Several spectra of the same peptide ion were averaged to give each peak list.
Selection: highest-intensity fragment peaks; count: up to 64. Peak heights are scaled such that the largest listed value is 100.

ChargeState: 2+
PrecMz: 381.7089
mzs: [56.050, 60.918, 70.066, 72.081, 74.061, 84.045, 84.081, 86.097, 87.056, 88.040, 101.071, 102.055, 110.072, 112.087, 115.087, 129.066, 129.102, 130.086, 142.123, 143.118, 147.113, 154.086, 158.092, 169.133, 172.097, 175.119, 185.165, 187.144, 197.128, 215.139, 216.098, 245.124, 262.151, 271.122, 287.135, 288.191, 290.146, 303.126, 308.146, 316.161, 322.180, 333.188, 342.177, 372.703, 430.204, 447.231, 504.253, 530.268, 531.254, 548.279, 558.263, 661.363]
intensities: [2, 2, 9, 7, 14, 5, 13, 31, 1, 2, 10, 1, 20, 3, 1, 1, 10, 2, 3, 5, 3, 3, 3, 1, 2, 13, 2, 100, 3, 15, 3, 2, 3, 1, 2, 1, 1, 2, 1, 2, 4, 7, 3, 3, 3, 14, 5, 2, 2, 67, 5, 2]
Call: TLTNASR
Assignment confidence: firm, 99%
Calculated monoisotopic mass: 761.4032 Da
Bond coverage: 6 of 6
Assignments:
  175.119 y1
  262.151 y2
  333.188 y3
  447.231 y4
  548.279 y5
  661.363 y6
  215.139 b2
  158.092 y1-NH3
  245.124 y2-NH3
  316.161 y3-NH3
  430.204 y4-NH3
  530.268 y5-H2O
  531.254 y5-NH3
  322.180 y6-H2O++
  197.128 b2-H2O
  74.061 a1
  187.144 a2
  288.191 a3
  372.703 precursor-H2O++
  216.098 int(TN)
  287.135 int(TNA)
  86.097 imm(L/I)
  87.056 imm(N)
  112.087 imm(R-NH3)

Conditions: Derived from Escherichia coli. These are HCD spectra.